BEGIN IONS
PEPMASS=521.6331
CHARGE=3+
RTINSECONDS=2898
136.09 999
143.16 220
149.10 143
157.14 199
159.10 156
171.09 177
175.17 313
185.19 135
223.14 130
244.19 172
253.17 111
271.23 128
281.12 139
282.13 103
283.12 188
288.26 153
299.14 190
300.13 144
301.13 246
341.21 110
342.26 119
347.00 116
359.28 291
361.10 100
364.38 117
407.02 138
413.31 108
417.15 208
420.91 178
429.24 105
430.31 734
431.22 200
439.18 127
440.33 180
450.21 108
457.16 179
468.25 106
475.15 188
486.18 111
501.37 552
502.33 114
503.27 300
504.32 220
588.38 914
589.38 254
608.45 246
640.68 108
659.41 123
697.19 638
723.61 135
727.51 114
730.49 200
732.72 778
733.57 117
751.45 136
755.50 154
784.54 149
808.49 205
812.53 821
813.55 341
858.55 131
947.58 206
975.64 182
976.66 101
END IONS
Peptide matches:
1. VALRPAFGYSAAALR (0.99)
PTMs: none
Error: +2.9 ppm
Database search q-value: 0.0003
Precursor neutral mass: 1561.877 Da
Ions assigned: 175.17 = y1 | 288.26 = y2 | 359.28 = y3 | 430.31 = y4 | 501.37 = y5 | 588.38 = y6 | 751.45 = y7 | 808.49 = y8 | 640.68 = y12 2+ | 697.19 = y13 2+ | 732.72 = y14 2+ | 171.09 = b2 | 440.33 = b4 | 608.45 = b6 | 755.50 = b7 | 812.53 = b8 | 407.02 = b8 2+ | 975.64 = b9 | 157.14 = y1-H2O | 271.23 = y2-NH3 | 342.26 = y3-NH3 | 413.31 = y4-NH3 | 143.16 = a2 | 136.09 = imm Y | 431.22 = y4 13C | 502.33 = y5 13C | 589.38 = y6 13C | 813.55 = b8 13C | 976.66 = b9 13C

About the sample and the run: Sample origin: Trypanosoma brucei. Conditions of this sample: strain: procyclic form 29-13; material: mitochondrial extract; extract: streptavidin pulldown of biotinylated proteins; genotype: RESC6-TurboID, RESC14 RNAi. For digestion, trypsin was used. Measured on Orbitrap Fusion Lumos (HCD). Expect fragment mass errors of up to 0.5 m/z.